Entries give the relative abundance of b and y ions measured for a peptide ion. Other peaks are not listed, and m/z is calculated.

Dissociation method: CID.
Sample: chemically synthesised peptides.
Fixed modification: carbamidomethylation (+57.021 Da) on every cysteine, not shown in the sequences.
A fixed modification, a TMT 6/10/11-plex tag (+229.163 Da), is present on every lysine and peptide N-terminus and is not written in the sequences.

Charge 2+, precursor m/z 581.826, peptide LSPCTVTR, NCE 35
175.119	110	y1
276.167	30	y2
343.254	400	b1
367.187	10	y6(2+)
375.235	60	y3
410.703	20	y7(2+)
430.286	500	b2
476.283	50	y4
527.339	40	b3
636.313	30	y5
687.370	140	b4
733.366	619	y6
788.417	290	b5
820.398	999	y7
887.486	430	b6
988.534	350	b7

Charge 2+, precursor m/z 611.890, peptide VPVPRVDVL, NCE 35
231.170	30	y2
301.187	210	y5(2+)
329.239	400	b1
389.760	60	b5(2+)
399.248	10	y7(2+)
426.291	10	b2
439.295	10	b6(2+)
447.774	20	y8(2+)
496.808	909	b7(2+)
525.360	130	b3
546.342	150	b8(2+)
698.420	40	y6
894.541	999	y8

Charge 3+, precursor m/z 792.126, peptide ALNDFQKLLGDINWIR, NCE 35
301.207	48	b1
414.291	48	b2
528.334	48	b3
588.325	24	y4
638.377	238	b7(2+)
643.361	500	b4
694.919	143	b8(2+)
701.409	523	y5
728.945	95	y10(2+)
751.461	262	b9(2+)
779.971	24	b10(2+)
816.436	24	y6
837.485	999	b11(2+)
866.509	738	y12(2+)
873.458	119	y7
894.027	71	b12(2+)
918.488	24	b6
924.022	48	y13(2+)
951.048	262	b13(2+)
981.044	48	y14(2+)
986.542	95	y8
1037.586	119	y15(2+)
1044.088	119	b14(2+)
1099.626	71	y9
1100.630	238	b15(2+)

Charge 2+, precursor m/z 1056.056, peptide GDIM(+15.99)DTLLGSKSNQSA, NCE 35
402.219	260	b2
515.303	80	b3
662.338	40	b4
777.365	569	b5
798.909	10	y13(2+)
803.450	200	b11(2+)
846.966	80	b12(2+)
855.451	10	y14(2+)
863.478	120	y6
878.413	50	b6
903.987	200	b13(2+)
912.964	30	y15(2+)
950.510	160	y7
968.017	350	b14(2+)
991.497	340	b7
1007.532	589	y8
1011.533	330	b15(2+)
1104.581	300	b8
1120.616	280	y9
1161.602	60	b9
1233.700	110	y10
1248.634	60	b10
1334.748	999	y11
1449.775	120	y12
1596.810	60	y13
1692.924	30	b12
1709.894	160	y14
1806.967	20	b13
1824.921	20	y15

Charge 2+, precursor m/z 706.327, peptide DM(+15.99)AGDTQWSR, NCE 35
345.197	130	b1
677.337	999	y5
735.318	391	b5
849.385	43	y7
920.422	43	y8
964.424	87	b7
1067.458	87	y9